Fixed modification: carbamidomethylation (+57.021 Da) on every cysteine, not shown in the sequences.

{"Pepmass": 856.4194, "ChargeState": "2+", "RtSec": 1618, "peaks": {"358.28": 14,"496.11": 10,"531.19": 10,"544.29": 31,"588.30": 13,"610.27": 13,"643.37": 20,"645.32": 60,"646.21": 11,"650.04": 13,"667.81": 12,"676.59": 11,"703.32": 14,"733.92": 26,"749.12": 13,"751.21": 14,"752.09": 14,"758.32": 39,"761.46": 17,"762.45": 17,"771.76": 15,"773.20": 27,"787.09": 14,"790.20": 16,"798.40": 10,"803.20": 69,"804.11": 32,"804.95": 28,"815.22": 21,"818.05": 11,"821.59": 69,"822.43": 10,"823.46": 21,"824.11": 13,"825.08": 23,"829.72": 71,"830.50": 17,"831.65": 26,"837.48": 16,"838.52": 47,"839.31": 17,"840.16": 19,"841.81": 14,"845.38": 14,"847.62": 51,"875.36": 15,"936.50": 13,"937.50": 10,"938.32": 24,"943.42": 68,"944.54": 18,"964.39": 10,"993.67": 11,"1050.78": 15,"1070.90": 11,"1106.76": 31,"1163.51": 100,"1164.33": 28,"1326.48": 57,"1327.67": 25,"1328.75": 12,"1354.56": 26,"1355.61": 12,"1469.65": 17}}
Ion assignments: 358.28 y3 +NPK | 544.29 y5 +GE | 645.32 y6 +T | 758.32 y7 +I | 829.72 y8 +A | 943.42 y9 +N | 1106.76 y10 +Y | 1163.51 y11 +G | 1326.48 y12 +Y | 1354.56 b14 | 531.19 b6-H2O | 588.30 b7-H2O | 751.21 b8-H2O | 936.50 b10-H2O | 847.62 p-H2O++ | 646.21 y6 isotope | 944.54 y9 isotope | 1164.33 y11 isotope | 1327.67 y12 isotope | 1355.61 b14 isotope
Sequence: IGGGTYGYNAITGENPK
Assignment confidence: near certain, 99%
Could also be: -
Matched intensity: 45%
Measured neutral mass: 1710.824 Da
Order taken from the database: I1-T5, G13-E14, N15-K17

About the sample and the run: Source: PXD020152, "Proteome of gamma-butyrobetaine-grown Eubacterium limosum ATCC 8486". Organism(s): Eubacterium limosum. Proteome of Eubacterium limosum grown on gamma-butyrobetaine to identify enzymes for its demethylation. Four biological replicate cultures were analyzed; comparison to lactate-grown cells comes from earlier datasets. Recorded for this sample: strain: ATCC 8486; genome: CP019962.1; material: cells; treatment: gamma-butyrobetaine as growth substrate; dose: 50 mM; medium: defined anaerobic low salt medium. Protease for the digest: trypsin. Source instrument: Orbitrap Fusion. MS2 resolution: low (0.5 m/z tolerance).